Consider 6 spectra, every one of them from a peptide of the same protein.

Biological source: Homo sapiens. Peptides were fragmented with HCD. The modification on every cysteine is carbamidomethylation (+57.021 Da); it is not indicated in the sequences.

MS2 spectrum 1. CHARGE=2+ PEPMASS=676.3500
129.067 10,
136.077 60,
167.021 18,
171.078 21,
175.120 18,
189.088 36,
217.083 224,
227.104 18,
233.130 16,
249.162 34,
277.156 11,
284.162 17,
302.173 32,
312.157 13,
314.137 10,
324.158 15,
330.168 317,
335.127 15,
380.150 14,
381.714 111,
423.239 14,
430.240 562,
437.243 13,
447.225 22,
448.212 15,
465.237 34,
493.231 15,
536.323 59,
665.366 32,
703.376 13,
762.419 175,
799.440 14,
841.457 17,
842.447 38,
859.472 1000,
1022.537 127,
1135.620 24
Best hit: TDLYPPELFTR (0.99)
Interpreted peaks:
129.067 10 [none],
136.077 60 [Imm-Y],
167.021 18 [none],
171.078 21 [none],
175.120 18 [y(1)],
189.088 36 [a(2)],
217.083 224 [b(2)],
227.104 18 [internal-PE],
233.130 16 [none],
249.162 34 [internal-LY-CO],
277.156 11 [internal-LY],
284.162 17 [none],
302.173 32 [a(3)],
312.157 13 [b(3)-H2O],
314.137 10 [none],
324.158 15 [internal-PPE],
330.168 317 [b(3)],
335.127 15 [none],
380.150 14 [none],
381.714 111 [y(6)++],
423.239 14 [y(3)],
430.240 562 [y(7)++],
437.243 13 [internal-PPEL],
447.225 22 [none],
448.212 15 [none],
465.237 34 [a(4)],
493.231 15 [b(4)],
536.323 59 [y(4)],
665.366 32 [y(5)],
703.376 13 [none],
762.419 175 [y(6)],
799.440 14 [none],
841.457 17 [y(7)-H2O],
842.447 38 [y(7)-NH3],
859.472 1000 [y(7)],
1022.537 127 [y(8)],
1135.620 24 [y(9)]

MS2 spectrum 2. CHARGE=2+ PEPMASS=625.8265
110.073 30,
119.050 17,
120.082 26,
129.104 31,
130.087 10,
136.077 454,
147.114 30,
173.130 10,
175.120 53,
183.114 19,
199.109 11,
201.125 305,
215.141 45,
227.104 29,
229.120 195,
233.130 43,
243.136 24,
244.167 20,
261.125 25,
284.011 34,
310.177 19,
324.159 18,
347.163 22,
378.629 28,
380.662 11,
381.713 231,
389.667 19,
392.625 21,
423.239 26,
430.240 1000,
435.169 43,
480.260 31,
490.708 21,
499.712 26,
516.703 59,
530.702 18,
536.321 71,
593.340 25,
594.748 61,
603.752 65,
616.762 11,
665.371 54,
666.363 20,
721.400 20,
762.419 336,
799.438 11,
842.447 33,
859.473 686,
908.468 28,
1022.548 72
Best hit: DLYPPELFTR (0.99)
Interpreted peaks:
110.073 30 [none],
119.050 17 [none],
120.082 26 [Imm-F],
129.104 31 [none],
130.087 10 [none],
136.077 454 [Imm-Y],
147.114 30 [none],
173.130 10 [none],
175.120 53 [y(1)],
183.114 19 [none],
199.109 11 [internal-PE-CO],
201.125 305 [a(2)],
215.141 45 [internal-EL-CO],
227.104 29 [internal-PE],
229.120 195 [b(2)],
233.130 43 [internal-YP-CO],
243.136 24 [internal-EL],
244.167 20 [none],
261.125 25 [internal-YP],
284.011 34 [none],
310.177 19 [none],
324.159 18 [internal-PPE],
347.163 22 [none],
378.629 28 [none],
380.662 11 [none],
381.713 231 [y(6)++],
389.667 19 [none],
392.625 21 [none],
423.239 26 [y(3)],
430.240 1000 [y(7)++],
435.169 43 [none],
480.260 31 [none],
490.708 21 [none],
499.712 26 [none],
516.703 59 [none],
530.702 18 [none],
536.321 71 [y(4)],
593.340 25 [none],
594.748 61 [none],
603.752 65 [none],
616.762 11 [none],
665.371 54 [y(5)],
666.363 20 [none],
721.400 20 [none],
762.419 336 [y(6)],
799.438 11 [none],
842.447 33 [y(7)-NH3],
859.473 686 [y(7)],
908.468 28 [none],
1022.548 72 [none]

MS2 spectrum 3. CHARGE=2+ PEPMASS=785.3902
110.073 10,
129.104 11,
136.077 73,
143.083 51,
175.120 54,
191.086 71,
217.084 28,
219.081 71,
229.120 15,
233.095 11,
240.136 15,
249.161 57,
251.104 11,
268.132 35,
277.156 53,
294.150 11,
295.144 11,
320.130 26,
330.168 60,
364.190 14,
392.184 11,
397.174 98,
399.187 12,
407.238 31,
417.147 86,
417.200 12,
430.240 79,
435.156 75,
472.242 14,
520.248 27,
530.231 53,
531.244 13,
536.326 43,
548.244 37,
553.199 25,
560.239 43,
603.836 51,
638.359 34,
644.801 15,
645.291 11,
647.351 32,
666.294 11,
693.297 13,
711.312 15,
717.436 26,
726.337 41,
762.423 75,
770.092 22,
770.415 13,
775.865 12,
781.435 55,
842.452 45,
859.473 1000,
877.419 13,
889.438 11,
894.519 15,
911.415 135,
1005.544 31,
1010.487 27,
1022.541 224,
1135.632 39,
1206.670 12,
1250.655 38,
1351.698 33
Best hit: SMTDLYPPELFTR (0.99)
Interpreted peaks:
110.073 10 [none],
129.104 11 [none],
136.077 73 [Imm-Y],
143.083 51 [none],
175.120 54 [y(1)],
191.086 71 [a(2)],
217.084 28 [internal-TD],
219.081 71 [b(2)],
229.120 15 [internal-DL],
233.095 11 [none],
240.136 15 [none],
249.161 57 [internal-LY-CO],
251.104 11 [none],
268.132 35 [none],
277.156 53 [internal-LY],
294.150 11 [none],
295.144 11 [none],
320.130 26 [b(3)],
330.168 60 [internal-TDL],
364.190 14 [none],
392.184 11 [internal-DLY],
397.174 98 [none],
399.187 12 [none],
407.238 31 [none],
417.147 86 [b(4)-H2O],
417.200 12 [none],
430.240 79 [y(7)++],
435.156 75 [b(4)],
472.242 14 [none],
520.248 27 [a(5)],
530.231 53 [b(5)-H2O],
531.244 13 [none],
536.326 43 [y(4)],
548.244 37 [b(5)],
553.199 25 [none],
560.239 43 [none],
603.836 51 [none],
638.359 34 [none],
644.801 15 [none],
645.291 11 [none],
647.351 32 [y(5)-H2O],
666.294 11 [none],
693.297 13 [b(6)-H2O],
711.312 15 [b(6)],
717.436 26 [none],
726.337 41 [none],
762.423 75 [y(6)],
770.092 22 [none],
770.415 13 [none],
775.865 12 [none],
781.435 55 [none],
842.452 45 [y(7)-NH3],
859.473 1000 [y(7)],
877.419 13 [none],
889.438 11 [none],
894.519 15 [none],
911.415 135 [none],
1005.544 31 [none],
1010.487 27 [none],
1022.541 224 [y(8)],
1135.632 39 [y(9)],
1206.670 12 [none],
1250.655 38 [y(10)],
1351.698 33 [y(11)]

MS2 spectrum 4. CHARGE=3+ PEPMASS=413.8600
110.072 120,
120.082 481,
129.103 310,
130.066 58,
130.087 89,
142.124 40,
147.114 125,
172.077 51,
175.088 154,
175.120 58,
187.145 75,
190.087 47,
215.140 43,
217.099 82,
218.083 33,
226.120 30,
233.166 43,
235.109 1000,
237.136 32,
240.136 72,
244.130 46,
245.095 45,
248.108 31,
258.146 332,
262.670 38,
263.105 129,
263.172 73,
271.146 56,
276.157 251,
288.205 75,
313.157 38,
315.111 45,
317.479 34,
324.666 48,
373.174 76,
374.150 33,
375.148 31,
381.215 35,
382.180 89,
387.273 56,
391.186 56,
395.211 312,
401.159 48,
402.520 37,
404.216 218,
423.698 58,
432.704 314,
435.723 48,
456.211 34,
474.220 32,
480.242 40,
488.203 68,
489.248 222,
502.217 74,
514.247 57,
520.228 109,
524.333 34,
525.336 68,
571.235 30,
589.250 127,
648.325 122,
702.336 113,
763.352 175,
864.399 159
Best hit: DFLTDKEDEK (0.90)
Interpreted peaks:
110.072 120 [none],
120.082 481 [Imm-F],
129.103 310 [y(1)-H2O],
130.066 58 [none],
130.087 89 [y(1)-NH3],
142.124 40 [none],
147.114 125 [y(1)],
172.077 51 [none],
175.088 154 [none],
175.120 58 [none],
187.145 75 [internal-LT-CO],
190.087 47 [none],
215.140 43 [internal-LT],
217.099 82 [none],
218.083 33 [none],
226.120 30 [none],
233.166 43 [none],
235.109 1000 [a(2)],
237.136 32 [none],
240.136 72 [none],
244.130 46 [internal-DK],
245.095 45 [b(2)-H2O],
248.108 31 [none],
258.146 332 [y(2)-H2O],
262.670 38 [none],
263.105 129 [b(2)],
263.172 73 [none],
271.146 56 [none],
276.157 251 [y(2)],
288.205 75 [none],
313.157 38 [none],
315.111 45 [none],
317.479 34 [none],
324.666 48 [y(5)++],
373.174 76 [y(3)-H2O],
374.150 33 [none],
375.148 31 [none],
381.215 35 [none],
382.180 89 [y(6)++],
387.273 56 [none],
391.186 56 [y(3)],
395.211 312 [none],
401.159 48 [none],
402.520 37 [none],
404.216 218 [none],
423.698 58 [y(7)-H2O++],
432.704 314 [y(7)++],
435.723 48 [none],
456.211 34 [none],
474.220 32 [internal-TDKE],
480.242 40 [y(8)-H2O++],
488.203 68 [internal-DKED],
489.248 222 [y(8)++],
502.217 74 [y(4)-H2O],
514.247 57 [none],
520.228 109 [y(4)],
524.333 34 [none],
525.336 68 [none],
571.235 30 [none],
589.250 127 [none],
648.325 122 [y(5)],
702.336 113 [none],
763.352 175 [y(6)],
864.399 159 [y(7)]

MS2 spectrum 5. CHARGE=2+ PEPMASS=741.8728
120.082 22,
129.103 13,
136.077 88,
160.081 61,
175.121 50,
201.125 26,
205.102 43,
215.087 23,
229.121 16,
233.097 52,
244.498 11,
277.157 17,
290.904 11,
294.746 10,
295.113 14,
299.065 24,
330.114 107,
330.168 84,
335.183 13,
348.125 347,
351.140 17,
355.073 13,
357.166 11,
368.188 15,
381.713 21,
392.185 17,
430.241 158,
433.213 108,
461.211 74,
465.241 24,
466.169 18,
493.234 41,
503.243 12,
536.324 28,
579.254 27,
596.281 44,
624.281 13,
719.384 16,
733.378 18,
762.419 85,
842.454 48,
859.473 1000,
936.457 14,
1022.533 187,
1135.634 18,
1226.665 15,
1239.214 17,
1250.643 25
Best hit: MTDLYPPELFTR (0.99)
Interpreted peaks:
120.082 22 [Imm-F],
129.103 13 [none],
136.077 88 [Imm-Y],
160.081 61 [none],
175.121 50 [y(1)],
201.125 26 [internal-DL-CO],
205.102 43 [a(2)],
215.087 23 [b(2)-H2O],
229.121 16 [internal-DL],
233.097 52 [b(2)],
244.498 11 [none],
277.157 17 [internal-LY],
290.904 11 [none],
294.746 10 [none],
295.113 14 [none],
299.065 24 [none],
330.114 107 [b(3)-H2O],
330.168 84 [internal-TDL],
335.183 13 [none],
348.125 347 [b(3)],
351.140 17 [none],
355.073 13 [none],
357.166 11 [none],
368.188 15 [none],
381.713 21 [y(6)++],
392.185 17 [internal-DLY],
430.241 158 [y(7)++],
433.213 108 [a(4)],
461.211 74 [b(4)],
465.241 24 [none],
466.169 18 [none],
493.234 41 [internal-TDLY],
503.243 12 [none],
536.324 28 [y(4)],
579.254 27 [none],
596.281 44 [a(5)],
624.281 13 [b(5)],
719.384 16 [none],
733.378 18 [none],
762.419 85 [y(6)],
842.454 48 [y(7)-NH3],
859.473 1000 [y(7)],
936.457 14 [none],
1022.533 187 [y(8)],
1135.634 18 [y(9)],
1226.665 15 [none],
1239.214 17 [none],
1250.643 25 [y(10)]

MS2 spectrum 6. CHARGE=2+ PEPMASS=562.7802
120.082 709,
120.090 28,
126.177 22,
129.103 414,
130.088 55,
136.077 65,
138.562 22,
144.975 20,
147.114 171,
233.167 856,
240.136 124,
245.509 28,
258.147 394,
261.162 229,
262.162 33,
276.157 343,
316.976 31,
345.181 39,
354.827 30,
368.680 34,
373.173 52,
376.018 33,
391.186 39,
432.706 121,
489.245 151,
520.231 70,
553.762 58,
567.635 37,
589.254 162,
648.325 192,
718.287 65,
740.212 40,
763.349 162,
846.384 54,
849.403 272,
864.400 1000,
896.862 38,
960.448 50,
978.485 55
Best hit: FLTDKEDEK (0.99)
Interpreted peaks:
120.082 709 [Imm-F],
120.090 28 [none],
126.177 22 [none],
129.103 414 [y(1)-H2O],
130.088 55 [y(1)-NH3],
136.077 65 [none],
138.562 22 [none],
144.975 20 [none],
147.114 171 [y(1)],
233.167 856 [a(2)],
240.136 124 [none],
245.509 28 [none],
258.147 394 [y(2)-H2O],
261.162 229 [b(2)],
262.162 33 [none],
276.157 343 [y(2)],
316.976 31 [none],
345.181 39 [internal-TDK],
354.827 30 [none],
368.680 34 [none],
373.173 52 [y(3)-H2O],
376.018 33 [none],
391.186 39 [y(3)],
432.706 121 [y(7)++],
489.245 151 [y(8)++],
520.231 70 [y(4)],
553.762 58 [none],
567.635 37 [none],
589.254 162 [none],
648.325 192 [y(5)],
718.287 65 [none],
740.212 40 [none],
763.349 162 [y(6)],
846.384 54 [y(7)-H2O],
849.403 272 [b(7)],
864.400 1000 [y(7)],
896.862 38 [none],
960.448 50 [b(8)-H2O],
978.485 55 [none]

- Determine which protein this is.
  Surfeit locus protein 2 (SURF2, Q15527).

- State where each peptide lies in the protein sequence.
  SMTDLYPPELFTR (166-178), MTDLYPPELFTR (167-178), TDLYPPELFTR (168-178), DLYPPELFTR (169-178), DFLTDKEDEK (192-201), FLTDKEDEK (193-201).

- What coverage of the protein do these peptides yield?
  23 of its 256 residues (9%).